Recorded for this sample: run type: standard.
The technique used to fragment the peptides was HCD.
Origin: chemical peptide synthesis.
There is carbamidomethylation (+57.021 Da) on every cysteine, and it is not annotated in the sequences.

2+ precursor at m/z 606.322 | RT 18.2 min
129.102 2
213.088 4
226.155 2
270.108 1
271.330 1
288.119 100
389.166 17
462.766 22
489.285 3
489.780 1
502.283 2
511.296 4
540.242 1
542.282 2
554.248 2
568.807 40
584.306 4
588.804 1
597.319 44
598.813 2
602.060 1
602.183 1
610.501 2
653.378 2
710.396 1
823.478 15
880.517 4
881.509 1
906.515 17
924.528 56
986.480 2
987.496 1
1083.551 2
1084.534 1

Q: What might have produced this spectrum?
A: KPREAAGLTPDG
Match confidence: 99%
Alternative assignments: none

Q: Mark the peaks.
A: 288.119 (y3); 389.166 (y4); 986.480 (y10); 1083.551 (y11); 542.282 (y11 2+); 226.155 (b2); 511.296 (b4); 653.378 (b6); 710.396 (b7); 823.478 (b8); 924.528 (b9); 462.766 (b9 2+); 568.807 (b11 2+); 270.108 (y3-H2O); 906.515 (b9-H2O); 502.283 (b10-H2O 2+); 597.319 (precursor-H2O 2+); 213.088 (internal-PD)

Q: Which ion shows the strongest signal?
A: The peak at m/z 288.119 belongs to y3, i.e. the last 3 residues (PDG), charge 1+.

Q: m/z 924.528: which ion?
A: You are looking at b9 at m/z 924.528, which corresponds to the first 9 residues (KPREAAGLT), charge 1+.

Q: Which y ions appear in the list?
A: y3, y4, y10 and y11.